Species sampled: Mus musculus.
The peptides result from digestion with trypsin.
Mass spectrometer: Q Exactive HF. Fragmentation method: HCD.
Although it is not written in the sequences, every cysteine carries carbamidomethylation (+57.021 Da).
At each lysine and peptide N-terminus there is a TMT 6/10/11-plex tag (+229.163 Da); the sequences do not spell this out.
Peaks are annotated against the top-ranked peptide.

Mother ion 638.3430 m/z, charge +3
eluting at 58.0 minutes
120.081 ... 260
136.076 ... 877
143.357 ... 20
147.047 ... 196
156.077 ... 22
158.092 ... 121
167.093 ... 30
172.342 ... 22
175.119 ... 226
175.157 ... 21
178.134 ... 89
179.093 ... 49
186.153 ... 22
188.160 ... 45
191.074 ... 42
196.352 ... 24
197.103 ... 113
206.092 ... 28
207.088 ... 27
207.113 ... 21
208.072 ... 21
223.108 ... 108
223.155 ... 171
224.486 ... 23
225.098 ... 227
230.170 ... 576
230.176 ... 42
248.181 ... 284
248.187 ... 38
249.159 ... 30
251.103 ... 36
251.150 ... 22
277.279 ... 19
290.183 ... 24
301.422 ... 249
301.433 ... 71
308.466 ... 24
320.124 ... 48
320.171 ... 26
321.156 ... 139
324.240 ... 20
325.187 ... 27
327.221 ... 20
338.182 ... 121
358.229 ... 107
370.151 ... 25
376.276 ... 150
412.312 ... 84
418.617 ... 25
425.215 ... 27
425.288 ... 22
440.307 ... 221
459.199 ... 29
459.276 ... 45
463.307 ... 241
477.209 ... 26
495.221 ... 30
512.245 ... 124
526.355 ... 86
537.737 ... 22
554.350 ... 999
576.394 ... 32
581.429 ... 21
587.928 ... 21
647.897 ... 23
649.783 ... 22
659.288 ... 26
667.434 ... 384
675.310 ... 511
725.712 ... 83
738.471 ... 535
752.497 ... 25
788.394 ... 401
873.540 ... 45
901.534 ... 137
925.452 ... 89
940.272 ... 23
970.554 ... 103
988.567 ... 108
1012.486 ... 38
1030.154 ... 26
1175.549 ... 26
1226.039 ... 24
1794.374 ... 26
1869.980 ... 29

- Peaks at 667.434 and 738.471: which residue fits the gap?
  The spacing comes out at 71.037. That corresponds to alanine (A), residue mass 71.037.

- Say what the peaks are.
  175.119 y(1) +R; 338.182 y(2) +Y; 425.215 y(3) +S; 512.245 y(4) +S; 675.310 y(5) +Y; 788.394 y(6) +I; 925.452 y(7) +H; 1012.486 y(8) +S; 1175.549 y(9) +Y; 327.221 b(1) +P; 440.307 b(2) +L; 554.350 b(3) +N; 667.434 b(4) +I; 738.471 b(5) +A; 901.534 b(6) +Y; 988.567 b(7) +S; 158.092 y(1)-NH3; 320.171 y(2)-H2O; 321.156 y(2)-NH3; 495.221 y(4)-NH3; 970.554 b(7)-H2O; 412.312 a(2); 526.355 a(3); 873.540 a(6); 197.103 internal-SH-CO; 207.088 internal-SH-H2O; 223.108 internal-YS-CO; 223.155 internal-HI-CO; 225.098 internal-SH; 251.103 internal-YS; 251.150 internal-HI; 459.199 internal-AYSH; 136.076 immonium Y; 230.170 intact tag

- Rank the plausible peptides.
  * PLNIAYSHIYSSYR [99%]

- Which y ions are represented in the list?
  y1, y2, y3, y4, y5, y6, y7, y8 and y9.

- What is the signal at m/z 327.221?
  The signal at m/z 327.221 is annotated b(1): the first residue (P), charge 1+.

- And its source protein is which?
  Cytoplasmic FMR1-interacting protein 2 (Cyfip2, Q5SQX6), residues 892 to 905.

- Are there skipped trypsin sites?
  Missed cleavages: none.